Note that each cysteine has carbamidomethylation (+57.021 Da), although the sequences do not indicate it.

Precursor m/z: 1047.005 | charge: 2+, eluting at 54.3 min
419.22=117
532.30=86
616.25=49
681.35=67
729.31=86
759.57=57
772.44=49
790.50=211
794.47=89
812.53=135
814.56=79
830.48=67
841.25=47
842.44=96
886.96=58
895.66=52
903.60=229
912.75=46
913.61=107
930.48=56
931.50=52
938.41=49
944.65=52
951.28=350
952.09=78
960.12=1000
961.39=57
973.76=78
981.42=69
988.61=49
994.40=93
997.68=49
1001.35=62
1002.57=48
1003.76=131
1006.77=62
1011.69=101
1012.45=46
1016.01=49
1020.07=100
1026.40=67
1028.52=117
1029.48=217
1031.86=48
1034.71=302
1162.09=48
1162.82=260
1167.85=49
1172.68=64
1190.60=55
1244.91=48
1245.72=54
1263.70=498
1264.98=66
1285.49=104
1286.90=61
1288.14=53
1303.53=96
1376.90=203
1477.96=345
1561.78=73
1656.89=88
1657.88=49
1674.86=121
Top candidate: none found
Neutral mass: 2091.995 Da

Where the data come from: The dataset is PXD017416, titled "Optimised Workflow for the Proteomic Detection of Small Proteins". The sample is from Bacillus subtilis subsp. subtilis str. 168. Sample details: strain: 168 trp+; material: cells (intracellular proteins); extract: Lys-C digest; method: LTQ Orbitrap Elite, CID. Fragmentation | CID. Expect fragment mass errors of up to 0.5 m/z.